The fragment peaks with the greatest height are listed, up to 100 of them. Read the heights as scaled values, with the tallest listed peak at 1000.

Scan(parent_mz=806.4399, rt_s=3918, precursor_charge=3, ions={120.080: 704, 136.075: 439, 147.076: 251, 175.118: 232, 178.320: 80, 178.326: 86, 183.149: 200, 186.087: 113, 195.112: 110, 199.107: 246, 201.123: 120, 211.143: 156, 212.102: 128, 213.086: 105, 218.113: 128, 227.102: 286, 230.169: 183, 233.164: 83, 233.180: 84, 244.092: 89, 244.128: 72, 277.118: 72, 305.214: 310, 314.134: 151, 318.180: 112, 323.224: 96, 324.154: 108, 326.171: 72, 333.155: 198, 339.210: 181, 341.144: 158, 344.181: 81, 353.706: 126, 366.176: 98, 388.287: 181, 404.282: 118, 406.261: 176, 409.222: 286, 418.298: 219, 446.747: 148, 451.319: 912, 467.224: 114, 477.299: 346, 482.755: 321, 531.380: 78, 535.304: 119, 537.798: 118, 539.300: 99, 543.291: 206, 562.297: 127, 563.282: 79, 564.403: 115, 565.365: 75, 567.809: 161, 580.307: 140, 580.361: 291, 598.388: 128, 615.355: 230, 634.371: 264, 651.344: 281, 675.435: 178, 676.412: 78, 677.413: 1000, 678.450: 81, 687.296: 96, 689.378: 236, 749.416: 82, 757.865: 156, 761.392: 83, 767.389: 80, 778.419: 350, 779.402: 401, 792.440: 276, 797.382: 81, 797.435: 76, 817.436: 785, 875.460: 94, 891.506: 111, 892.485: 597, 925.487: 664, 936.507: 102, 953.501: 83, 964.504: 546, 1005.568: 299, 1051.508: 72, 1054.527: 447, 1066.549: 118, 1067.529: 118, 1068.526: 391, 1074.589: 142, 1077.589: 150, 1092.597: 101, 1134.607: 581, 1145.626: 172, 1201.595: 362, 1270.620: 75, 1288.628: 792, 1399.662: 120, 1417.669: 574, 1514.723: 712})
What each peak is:
451.319  y1
580.361  y2
677.413  y3
339.210  y3 2+
792.440  y4
891.506  y5
366.176  b3
467.224  b4
580.307  b5
651.344  b6
779.402  b7
892.485  b8
446.747  b8 2+
1005.568  b9
1092.597  b10
562.297  b5-H2O
761.392  b7-H2O
875.460  b8-NH3
1074.589  b10-H2O
537.798  b10-H2O 2+
1145.626  b11-H2O
201.123  a2
136.075  imm. Y
305.214  whole tag
Candidate: DIHTLAQLISAYSLVDPEK(+304.21)
Confidence in the match: probable, 90%
Other possibilities: -
Calculated monoisotopic mass: 2416.3174 Da
Mass error: -8.1 ppm
Backbone bonds with an ion: 13 of 18
Protein match: Signal recognition particle subunit SRP72 (SRP72, O76094)
Residues: 480-498
Species: Homo sapiens
Precursor neutral mass: 2416.298 Da

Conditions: Species sampled: Homo sapiens. Sample conditions: strain: SK-N-BE(2)C; material: cells; medium: DMEM with 10% fetal bovine serum; mixed conditions: Regorafenib vs DMSO vehicle, DHODH shRNA knockdown vs LacZ control; fraction: fraction 7. The protease here was trypsin. Instrument: Orbitrap Fusion Lumos; fragmentation: HCD.